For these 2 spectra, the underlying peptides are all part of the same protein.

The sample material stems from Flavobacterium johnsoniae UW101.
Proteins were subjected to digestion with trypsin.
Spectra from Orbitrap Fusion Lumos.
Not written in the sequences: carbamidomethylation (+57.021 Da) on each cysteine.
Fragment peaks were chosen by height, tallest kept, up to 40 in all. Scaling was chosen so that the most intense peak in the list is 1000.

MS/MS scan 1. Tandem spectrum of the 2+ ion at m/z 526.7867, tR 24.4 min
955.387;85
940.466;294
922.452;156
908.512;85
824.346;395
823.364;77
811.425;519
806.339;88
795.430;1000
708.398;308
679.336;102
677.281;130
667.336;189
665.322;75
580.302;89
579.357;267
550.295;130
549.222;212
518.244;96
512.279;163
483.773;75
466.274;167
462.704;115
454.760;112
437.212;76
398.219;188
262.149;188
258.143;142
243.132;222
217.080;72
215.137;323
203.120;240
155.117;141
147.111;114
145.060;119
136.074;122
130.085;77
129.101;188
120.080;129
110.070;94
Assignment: SGLSELYRK, 99%
Annotation:
147.11 y(1)
466.27 y(3)
579.36 y(4)
708.40 y(5)
795.43 y(6)
398.22 y(6)(2+)
908.51 y(7)
454.76 y(7)(2+)
145.06 b(2)
258.14 b(3)
129.10 y(1)-H2O
130.09 y(1)-NH3
136.07 Imm-Y
Probable second peptide in the scan: IEGLEHIDK (2+, m/z 527.28): b(2) 243.13, y(4) 512.28, b(6) 679.34, y(7) 811.43, y(8) 940.47

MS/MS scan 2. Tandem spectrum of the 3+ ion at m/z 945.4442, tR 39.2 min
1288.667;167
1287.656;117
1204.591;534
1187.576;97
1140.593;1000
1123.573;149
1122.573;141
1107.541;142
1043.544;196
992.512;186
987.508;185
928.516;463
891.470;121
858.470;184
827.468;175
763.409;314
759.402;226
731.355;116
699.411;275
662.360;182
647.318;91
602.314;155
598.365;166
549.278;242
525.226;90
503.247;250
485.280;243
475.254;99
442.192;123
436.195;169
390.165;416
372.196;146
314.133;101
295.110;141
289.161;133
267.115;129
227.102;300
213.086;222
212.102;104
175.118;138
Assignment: GAKPEYLVEFDSM[Oxidation]FPDTQTIIM[Oxidation]NR, 99%
Annotation:
175.12 y(1)
289.16 y(2)
436.20 y(3)
549.28 y(4)
662.36 y(5)
763.41 y(6)
891.47 y(7)
992.51 y(8)
1107.54 y(9)
1204.59 y(10)
759.40 b(7)
858.47 b(8)
987.51 b(9)
372.20 y(3)-CH4SO
485.28 y(4)-CH4SO
598.37 y(5)-CH4SO
699.41 y(6)-CH4SO
827.47 y(7)-CH4SO
928.52 y(8)-CH4SO
1043.54 y(9)-CH4SO
1140.59 y(10)-CH4SO
1187.58 y(10)-NH3
1287.66 y(11)-CH4SO
314.13 int. PDT
390.17 int. PEY
442.19 int. PDTQ
475.25 int. TIIM[Oxidation]
503.25 int. PEYL
602.31 int. PEYLV
731.36 int. PEYLVE
1288.67 y(11)-CH4SO+i

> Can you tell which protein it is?
DNA 3'-5' helicase (Fjoh_3773, A5FDD0).

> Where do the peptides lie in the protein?
GAKPEYLVEFDSMFPDTQTIIMNR (261-284), SGLSELYRK (488-496).

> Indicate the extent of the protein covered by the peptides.
They cover 33 of 787 residues (4%).